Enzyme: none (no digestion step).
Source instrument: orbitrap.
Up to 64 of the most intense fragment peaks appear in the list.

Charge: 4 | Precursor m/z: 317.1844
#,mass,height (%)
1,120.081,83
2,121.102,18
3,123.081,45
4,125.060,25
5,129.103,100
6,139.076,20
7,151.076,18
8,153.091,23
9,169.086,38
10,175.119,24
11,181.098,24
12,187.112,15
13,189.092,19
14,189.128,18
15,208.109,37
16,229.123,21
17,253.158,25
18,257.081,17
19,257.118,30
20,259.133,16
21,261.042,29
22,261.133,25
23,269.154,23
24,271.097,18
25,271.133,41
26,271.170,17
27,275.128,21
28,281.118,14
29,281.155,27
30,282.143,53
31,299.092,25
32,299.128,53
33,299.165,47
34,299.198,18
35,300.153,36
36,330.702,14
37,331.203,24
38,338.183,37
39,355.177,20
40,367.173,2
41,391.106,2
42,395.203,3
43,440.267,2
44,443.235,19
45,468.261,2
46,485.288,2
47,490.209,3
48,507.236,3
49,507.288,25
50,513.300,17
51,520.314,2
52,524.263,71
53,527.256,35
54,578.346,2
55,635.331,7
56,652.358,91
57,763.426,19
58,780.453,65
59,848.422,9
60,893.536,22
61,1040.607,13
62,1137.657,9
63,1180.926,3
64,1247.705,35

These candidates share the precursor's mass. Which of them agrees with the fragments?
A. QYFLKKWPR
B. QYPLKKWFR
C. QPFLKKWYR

Candidate C. Per candidate, the matched b and y ions number 2 for A, 2 for B and 8 for C.

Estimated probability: 99%
Fragment assignments:
120.081,F immonium
175.119,y1
208.109,b2-H2O
338.183,y2
355.177,b3-H2O
468.261,b4-H2O
507.236,y3-NH3
524.263,y3
635.331,y4-NH3
652.358,y4
763.426,y5-NH3
780.453,y5
893.536,y6
1040.607,y7
1137.657,y8